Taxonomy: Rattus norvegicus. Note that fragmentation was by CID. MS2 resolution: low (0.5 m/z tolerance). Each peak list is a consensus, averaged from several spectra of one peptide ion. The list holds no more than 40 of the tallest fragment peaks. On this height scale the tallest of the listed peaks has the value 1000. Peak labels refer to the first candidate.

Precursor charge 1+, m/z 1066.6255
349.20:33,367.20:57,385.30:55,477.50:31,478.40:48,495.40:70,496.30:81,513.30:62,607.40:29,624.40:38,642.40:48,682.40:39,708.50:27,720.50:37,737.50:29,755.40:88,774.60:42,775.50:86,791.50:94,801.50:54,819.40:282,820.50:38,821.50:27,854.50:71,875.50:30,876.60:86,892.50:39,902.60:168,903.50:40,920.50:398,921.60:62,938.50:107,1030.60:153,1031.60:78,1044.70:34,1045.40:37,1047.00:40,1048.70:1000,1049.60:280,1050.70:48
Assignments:
* 496.30 = y4-NH3
* 513.30 = y4
* 755.40 = y6
* 791.50 = a7
* 801.50 = b7-H2O
* 819.40 = b7
* 820.50 = b7 iso1
* 854.50 = y7
* 902.60 = b8-H2O
* 903.50 = b8-H2O iso1
* 920.50 = b8
* 921.60 = b8 iso1
* 1048.70 = parent-H2O
Best candidate: VLVLEQHTK
Match probability: 99%
Modifications: none; Elemental formula: C48H83N13O14; Intensity explained: 60%; Protein: All-trans-retinol 13,14-reductase (Retsat, Q8VHE9); Position in protein: 92-100; Protein's organism: Rattus norvegicus